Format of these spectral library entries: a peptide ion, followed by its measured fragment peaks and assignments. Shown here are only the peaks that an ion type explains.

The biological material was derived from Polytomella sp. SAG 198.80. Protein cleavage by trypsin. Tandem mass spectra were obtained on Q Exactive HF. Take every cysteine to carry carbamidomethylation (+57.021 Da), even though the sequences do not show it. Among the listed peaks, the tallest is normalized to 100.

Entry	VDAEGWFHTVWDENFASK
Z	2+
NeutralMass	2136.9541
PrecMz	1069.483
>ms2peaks
(120.081) 6 = imm. F
(215.103) 6 = b2
(234.145) 23 = y2
(286.140) 8 = b3
(305.181) 16 = y3
(306.143) 6 = FAS internal
(316.114) 10 = DAE internal
(415.183) 19 = b4
(452.248) 14 = y4
(472.202) 9 = b5
(566.297) 15 = y5
(630.288) 14 = a6
(658.292) 23 = b6
(695.328) 17 = y6
(787.342) 11 = b7-H2O
(805.361) 24 = b7
(810.361) 36 = y7
(914.408) 53 = a8
(942.408) 27 = b8
(978.439) 34 = y8-H2O
(996.440) 92 = y8
(1043.456) 83 = b9
(1095.498) 78 = y9
(1124.528) 98 = b10-H2O
(1142.525) 48 = b10
(1333.604) 67 = y11
(1480.679) 100 = y12
(1572.692) 56 = b13
Estimated confidence: firm

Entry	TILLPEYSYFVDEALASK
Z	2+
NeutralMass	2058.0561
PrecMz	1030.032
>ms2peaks
(120.081) 15 = imm. F
(129.102) 7 = y1-H2O
(130.086) 4 = y1-NH3
(136.076) 11 = imm. Y
(147.113) 5 = y1
(187.144) 18 = a2
(197.128) 7 = b2-H2O
(211.143) 9 = LP internal
(215.138) 77 = b2
(234.144) 4 = y2
(310.211) 9 = b3-H2O
(316.114) 7 = DEA internal
(328.222) 68 = b3
(390.167) 15 = PEY internal
(497.235) 13 = SYFV internal
(618.347) 18 = y6
(733.372) 30 = y7
(979.495) 100 = y9
(1142.563) 79 = y10
Estimated confidence: firm

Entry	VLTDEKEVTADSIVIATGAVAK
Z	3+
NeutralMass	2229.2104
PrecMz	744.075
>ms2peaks
(129.102) 3 = y1-H2O
(185.164) 14 = a2
(213.159) 11 = b2
(218.149) 6 = y2
(301.151) 6 = ATGA internal
(317.218) 5 = y3
(445.276) 17 = y5
(546.323) 34 = y6
(592.295) 7 = b11-H2O²⁺
(601.299) 9 = b11²⁺
(617.359) 74 = y7
(635.810) 24 = b12-H2O²⁺
(644.819) 16 = b12²⁺
(686.372) 5 = b6
(730.445) 100 = y8
(797.404) 5 = b7-H2O
(815.409) 23 = b7
(829.513) 94 = y9
(914.481) 37 = b8
(1086.558) 21 = b10
(1270.610) 77 = b12-H2O
(1288.625) 56 = b12
Estimated confidence: firm